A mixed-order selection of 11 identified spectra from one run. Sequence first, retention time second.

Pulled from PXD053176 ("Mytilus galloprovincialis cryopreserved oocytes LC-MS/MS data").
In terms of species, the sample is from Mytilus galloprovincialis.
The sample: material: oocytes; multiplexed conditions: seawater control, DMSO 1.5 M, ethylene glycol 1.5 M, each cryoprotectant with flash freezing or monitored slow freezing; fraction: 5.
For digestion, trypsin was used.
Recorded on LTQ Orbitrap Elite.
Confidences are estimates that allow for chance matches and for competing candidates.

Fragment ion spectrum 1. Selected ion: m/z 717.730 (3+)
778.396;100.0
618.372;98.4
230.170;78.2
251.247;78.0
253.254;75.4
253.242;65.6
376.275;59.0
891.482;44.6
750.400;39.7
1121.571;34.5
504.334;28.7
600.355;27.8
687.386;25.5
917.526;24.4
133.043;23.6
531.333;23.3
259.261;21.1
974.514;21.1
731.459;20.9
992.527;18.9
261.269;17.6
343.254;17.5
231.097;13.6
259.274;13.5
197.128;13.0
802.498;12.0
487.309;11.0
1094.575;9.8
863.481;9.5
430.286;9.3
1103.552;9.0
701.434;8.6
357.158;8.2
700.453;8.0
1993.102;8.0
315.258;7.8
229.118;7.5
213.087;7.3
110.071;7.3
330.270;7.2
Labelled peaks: 133.043 Imm-C(cam); 213.087 int(TE-H2O); 229.118 int(ID); 230.170 whole tag; 231.097 int(TE); 315.258 a_1; 343.254 b_1; 376.275 y_1; 430.286 b_2; 487.309 y_2-NH3; 504.334 y_2; 531.333 b_3; 600.355 b_4-H2O; 618.372 b_4; 731.459 y_4; 750.400 a_5; 778.396 b_5; 802.498 y_5; 863.481 a_6; 891.482 b_6; 917.526 y_6; 974.514 b_7-H2O; 992.527 b_7; 1103.552 b_8-H2O; 1121.571 b_8
Call: [TMT6plex]-LSTSC[Carbamidomethyl]LTEIDALNQK[TMT6plex]
Chance of being right: 0.99
Retention time: 139.6 min

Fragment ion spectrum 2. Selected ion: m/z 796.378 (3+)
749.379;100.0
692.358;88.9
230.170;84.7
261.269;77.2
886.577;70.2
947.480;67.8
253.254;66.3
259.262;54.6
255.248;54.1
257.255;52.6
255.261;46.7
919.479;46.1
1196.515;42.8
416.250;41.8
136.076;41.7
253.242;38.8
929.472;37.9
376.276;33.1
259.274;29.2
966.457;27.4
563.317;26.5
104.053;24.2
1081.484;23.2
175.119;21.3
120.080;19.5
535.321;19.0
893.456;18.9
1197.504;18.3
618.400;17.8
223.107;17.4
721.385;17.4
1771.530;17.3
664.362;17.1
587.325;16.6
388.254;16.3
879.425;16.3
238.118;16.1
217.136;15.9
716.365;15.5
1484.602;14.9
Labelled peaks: 104.053 Imm-M; 120.080 Imm-F; 136.076 Imm-Y; 175.119 y_1; 230.170 whole tag; 388.254 a_1; 416.250 b_1; 535.321 a_2; 563.317 b_2; 587.325 y_5; 664.362 a_3; 692.358 b_3; 716.365 y_6; 721.385 a_4; 749.379 b_4; 879.425 y_7; 919.479 a_6; 929.472 b_6-H2O; 947.480 b_6; 966.457 y_8; 1081.484 y_9; 1196.515 y_10
Call: [TMT6plex]-WFEGPTMIDDSYEQNGIR
Chance of being right: 0.99
Retention time: 157.7 min

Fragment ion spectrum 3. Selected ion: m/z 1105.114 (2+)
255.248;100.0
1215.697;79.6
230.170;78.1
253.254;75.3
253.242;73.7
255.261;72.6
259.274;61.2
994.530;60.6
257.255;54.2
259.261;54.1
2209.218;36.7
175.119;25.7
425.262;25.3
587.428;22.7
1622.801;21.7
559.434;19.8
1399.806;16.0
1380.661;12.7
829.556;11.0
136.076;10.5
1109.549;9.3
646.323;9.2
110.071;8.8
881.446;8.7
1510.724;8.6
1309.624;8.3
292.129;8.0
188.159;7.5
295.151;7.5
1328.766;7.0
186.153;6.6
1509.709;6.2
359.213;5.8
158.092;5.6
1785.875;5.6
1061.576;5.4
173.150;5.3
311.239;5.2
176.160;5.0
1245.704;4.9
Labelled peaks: 136.076 Imm-Y; 158.092 y_1-NH3; 175.119 y_1; 230.170 whole tag; 559.434 a_1; 587.428 b_1; 646.323 y_12-H2O^2; 829.556 b_3; 881.446 y_8; 994.530 y_9; 1109.549 y_10; 1215.697 b_7; 1309.624 y_12; 1328.766 b_8; 1380.661 y_13; 1399.806 b_9; 1509.709 y_14; 1510.724 y_14 isotope; 1622.801 y_15; 2209.218 precursor
Call: [TMT6plex]-K[TMT6plex]LEAAEDIAYQLSGSR
Chance of being right: 0.99
Retention time: 137.4 min

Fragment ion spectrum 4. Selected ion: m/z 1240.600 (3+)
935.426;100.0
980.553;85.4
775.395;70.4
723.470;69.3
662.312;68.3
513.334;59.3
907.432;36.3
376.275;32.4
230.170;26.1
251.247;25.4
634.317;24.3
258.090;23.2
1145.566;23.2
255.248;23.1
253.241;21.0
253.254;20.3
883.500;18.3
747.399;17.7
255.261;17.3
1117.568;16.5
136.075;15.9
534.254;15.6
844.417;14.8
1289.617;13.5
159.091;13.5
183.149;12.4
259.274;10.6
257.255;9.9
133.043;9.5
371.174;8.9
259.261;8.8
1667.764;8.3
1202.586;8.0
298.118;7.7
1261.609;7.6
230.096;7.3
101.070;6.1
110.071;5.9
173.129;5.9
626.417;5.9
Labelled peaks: 101.070 Imm-Q; 110.071 Imm-H; 133.043 Imm-C(cam); 136.075 Imm-Y; 159.091 Imm-W; 230.096 int(C[Carbamidomethyl]P-CO); 230.170 whole tag; 258.090 int(C[Carbamidomethyl]P); 371.174 int(IC[Carbamidomethyl]P); 376.275 y_1; 513.334 y_2; 534.254 b_3; 626.417 y_3; 634.317 a_4; 662.312 b_4; 723.470 y_4; 747.399 a_5; 775.395 b_5; 883.500 y_5; 907.432 a_6; 935.426 b_6; 980.553 y_6; 1117.568 a_8; 1145.566 b_8; 1202.586 b_9; 1289.617 b_10; 1667.764 b_13
Call: [TMT6plex]-SGC[Carbamidomethyl]QIC[Carbamidomethyl]PIGSYQSLQWQDEC[Carbamidomethyl]IPC[Carbamidomethyl]PLHK[TMT6plex]
Chance of being right: 0.99
Retention time: 147.2 min

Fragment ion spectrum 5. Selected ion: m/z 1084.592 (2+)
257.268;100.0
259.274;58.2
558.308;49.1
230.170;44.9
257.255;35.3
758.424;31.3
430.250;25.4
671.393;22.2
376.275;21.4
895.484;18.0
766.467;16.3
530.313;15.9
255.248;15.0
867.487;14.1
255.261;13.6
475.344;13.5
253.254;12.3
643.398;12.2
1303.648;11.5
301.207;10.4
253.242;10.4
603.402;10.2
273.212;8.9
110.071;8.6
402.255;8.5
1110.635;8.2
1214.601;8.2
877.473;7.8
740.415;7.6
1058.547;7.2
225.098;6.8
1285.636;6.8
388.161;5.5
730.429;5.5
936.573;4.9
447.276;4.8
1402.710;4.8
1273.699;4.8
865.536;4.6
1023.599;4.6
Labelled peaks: 110.071 Imm-H; 225.098 int(SH); 230.170 whole tag; 273.212 a_1; 301.207 b_1; 376.275 y_1; 388.161 int(SHY); 402.255 a_2; 430.250 b_2; 475.344 y_2; 530.313 a_3; 558.308 b_3; 603.402 y_3; 643.398 a_4; 671.393 b_4; 730.429 a_5; 740.415 b_5-H2O; 758.424 b_5; 766.467 y_4; 865.536 y_5; 867.487 a_6; 877.473 b_6-H2O; 895.484 b_6; 936.573 y_6; 1023.599 y_7; 1058.547 b_7; 1110.635 y_8; 1214.601 b_9-H2O; 1273.699 y_9; 1285.636 b_10-H2O; 1303.648 b_10; 1402.710 b_11
Call: [TMT6plex]-AEQISHYSSAVYQVK[TMT6plex]
Chance of being right: 0.99
Retention time: 102.5 min

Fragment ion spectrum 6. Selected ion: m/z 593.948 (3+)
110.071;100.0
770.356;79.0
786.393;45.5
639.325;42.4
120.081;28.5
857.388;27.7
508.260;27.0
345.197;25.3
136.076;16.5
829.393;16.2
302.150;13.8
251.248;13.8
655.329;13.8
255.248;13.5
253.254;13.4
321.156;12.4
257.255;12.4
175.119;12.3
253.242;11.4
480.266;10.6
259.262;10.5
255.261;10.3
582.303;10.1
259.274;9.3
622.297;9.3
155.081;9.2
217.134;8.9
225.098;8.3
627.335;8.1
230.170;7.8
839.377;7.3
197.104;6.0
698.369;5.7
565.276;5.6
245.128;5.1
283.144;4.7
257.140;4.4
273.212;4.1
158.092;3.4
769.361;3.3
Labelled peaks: 110.071 Imm-H; 120.081 Imm-F; 136.076 Imm-Y; 155.081 int(GP); 158.092 y_1-NH3; 175.119 y_1; 197.104 int(SH-CO); 217.134 int(PF-CO); 225.098 int(SH); 230.170 whole tag; 245.128 int(PF); 283.144 y_4-NH3^2; 302.150 int(FGP); 321.156 y_2-NH3; 345.197 b_1; 480.266 a_2; 508.260 b_2; 565.276 y_4-NH3; 582.303 y_4; 622.297 y_5-NH3; 627.335 a_3; 639.325 y_5; 655.329 b_3; 769.361 y_6-NH3; 770.356 b_4; 786.393 y_6; 829.393 a_5; 839.377 b_5-H2O; 857.388 b_5
Call: [TMT6plex]-DYFDSHFGPFYR
Chance of being right: 0.99
Retention time: 131.9 min

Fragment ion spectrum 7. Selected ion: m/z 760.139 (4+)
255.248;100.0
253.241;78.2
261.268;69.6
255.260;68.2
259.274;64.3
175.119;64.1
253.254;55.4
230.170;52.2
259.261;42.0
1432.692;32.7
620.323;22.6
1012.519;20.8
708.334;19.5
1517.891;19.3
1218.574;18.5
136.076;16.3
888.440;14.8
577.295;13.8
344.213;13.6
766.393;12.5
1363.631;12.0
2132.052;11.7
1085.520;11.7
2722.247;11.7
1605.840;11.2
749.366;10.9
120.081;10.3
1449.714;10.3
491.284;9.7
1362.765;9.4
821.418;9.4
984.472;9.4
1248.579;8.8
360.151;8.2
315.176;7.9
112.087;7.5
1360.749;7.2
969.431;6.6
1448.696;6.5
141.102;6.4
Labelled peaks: 112.087 Imm-R-NH3; 120.081 Imm-F; 136.076 Imm-Y; 175.119 y_1; 230.170 whole tag; 344.213 b_1; 360.151 y_3-NH3; 491.284 b_2; 577.295 y_5; 620.323 b_3; 708.334 y_6; 749.366 b_4; 821.418 y_7; 888.440 b_5-NH3; 984.472 y_8; 1085.520 y_9; 1248.579 y_10; 1432.692 b_10; 1605.840 y_11
Call: [TMT6plex]-NFEERPTDVDK[TMT6plex]YTYLMSLSDR
Chance of being right: 0.99
Retention time: 135.4 min

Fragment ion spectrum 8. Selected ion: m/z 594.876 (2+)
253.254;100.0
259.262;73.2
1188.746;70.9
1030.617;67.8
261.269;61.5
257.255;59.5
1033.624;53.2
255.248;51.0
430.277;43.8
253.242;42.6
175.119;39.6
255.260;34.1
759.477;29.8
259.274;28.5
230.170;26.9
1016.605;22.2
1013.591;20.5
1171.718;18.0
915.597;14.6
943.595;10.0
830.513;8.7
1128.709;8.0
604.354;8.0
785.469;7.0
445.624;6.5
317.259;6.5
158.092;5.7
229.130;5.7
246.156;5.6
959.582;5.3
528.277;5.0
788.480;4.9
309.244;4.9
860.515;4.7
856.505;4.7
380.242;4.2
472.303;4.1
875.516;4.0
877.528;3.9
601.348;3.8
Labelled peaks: 158.092 y_1-NH3; 175.119 y_1; 229.130 y_2-NH3; 230.170 whole tag; 246.156 y_2; 430.277 y_4; 472.303 b_5^2; 528.277 y_5-NH3; 759.477 b_3; 830.513 b_4; 915.597 a_5; 943.595 b_5; 1188.746 precursor
Call: [TMT6plex]-GK[TMT6plex]DALAR
Chance of being right: 0.98
Retention time: 54.2 min

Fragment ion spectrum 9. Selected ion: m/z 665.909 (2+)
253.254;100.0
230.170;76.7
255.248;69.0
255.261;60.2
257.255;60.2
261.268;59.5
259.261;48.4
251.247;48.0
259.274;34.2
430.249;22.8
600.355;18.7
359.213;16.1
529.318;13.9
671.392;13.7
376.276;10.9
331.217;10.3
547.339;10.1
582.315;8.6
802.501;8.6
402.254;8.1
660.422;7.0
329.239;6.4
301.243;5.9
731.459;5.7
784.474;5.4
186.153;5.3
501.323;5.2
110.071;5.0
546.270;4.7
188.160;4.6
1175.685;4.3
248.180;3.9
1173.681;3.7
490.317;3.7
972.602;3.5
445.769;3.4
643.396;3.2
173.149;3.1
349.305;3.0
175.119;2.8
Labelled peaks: 230.170 whole tag; 331.217 a_1; 359.213 b_1; 376.276 y_1; 402.254 a_2; 430.249 b_2; 490.317 y_2; 501.323 a_3; 529.318 b_3; 547.339 y_3; 600.355 b_4; 643.396 y_4-NH3; 660.422 y_4; 671.392 b_5; 731.459 y_5; 784.474 b_6; 802.501 y_6; 972.602 y_8
Call: [TMT6plex]-EAVAALGNK[TMT6plex]
Chance of being right: 0.99
Retention time: 90.2 min

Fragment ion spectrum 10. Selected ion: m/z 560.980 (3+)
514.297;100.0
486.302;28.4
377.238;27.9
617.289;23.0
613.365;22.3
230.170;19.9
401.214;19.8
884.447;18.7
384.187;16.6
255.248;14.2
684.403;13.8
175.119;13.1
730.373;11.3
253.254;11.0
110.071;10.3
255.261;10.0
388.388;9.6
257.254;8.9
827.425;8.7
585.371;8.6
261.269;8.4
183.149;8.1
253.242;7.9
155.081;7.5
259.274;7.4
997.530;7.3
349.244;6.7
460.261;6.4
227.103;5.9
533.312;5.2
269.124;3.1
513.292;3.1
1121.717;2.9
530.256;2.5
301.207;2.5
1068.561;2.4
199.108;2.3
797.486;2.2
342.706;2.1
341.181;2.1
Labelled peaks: 110.071 Imm-H; 155.081 int(GP); 175.119 y_1; 199.108 int(EP-CO); 227.103 int(EP); 230.170 whole tag; 342.706 b_4^2; 349.244 a_1; 377.238 b_1; 384.187 y_3-NH3; 401.214 y_3; 486.302 a_2; 514.297 b_2; 530.256 y_4; 585.371 a_3; 613.365 b_3; 617.289 y_5; 684.403 b_4; 730.373 y_6; 797.486 b_5; 827.425 y_7; 884.447 y_8; 997.530 y_9; 1068.561 y_10
Call: [TMT6plex]-FHVAIGPISEPER
Chance of being right: 0.99
Retention time: 111.4 min

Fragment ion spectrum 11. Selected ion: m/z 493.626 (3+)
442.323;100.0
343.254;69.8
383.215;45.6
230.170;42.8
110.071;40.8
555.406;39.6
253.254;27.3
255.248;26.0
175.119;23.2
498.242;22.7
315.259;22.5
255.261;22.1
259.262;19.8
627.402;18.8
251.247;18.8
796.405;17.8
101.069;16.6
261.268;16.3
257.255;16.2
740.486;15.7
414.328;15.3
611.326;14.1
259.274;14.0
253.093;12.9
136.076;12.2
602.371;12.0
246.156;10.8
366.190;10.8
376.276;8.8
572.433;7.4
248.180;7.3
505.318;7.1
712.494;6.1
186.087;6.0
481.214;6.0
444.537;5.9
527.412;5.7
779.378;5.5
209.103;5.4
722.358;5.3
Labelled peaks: 110.071 Imm-H; 175.119 y_1; 186.087 int(QG); 209.103 int(HA); 230.170 whole tag; 246.156 y_2; 253.093 int(DH); 315.259 a_1; 343.254 b_1; 366.190 y_3-NH3; 383.215 y_3; 414.328 a_2; 442.323 b_2; 481.214 y_4-NH3; 498.242 y_4; 527.412 a_3; 555.406 b_3; 611.326 y_5; 712.494 a_5; 722.358 y_6-NH3; 740.486 b_5; 779.378 y_7-NH3; 796.405 y_7
Call: [TMT6plex]-LVLQGQIDHAR
Chance of being right: 0.99
Retention time: 86.1 min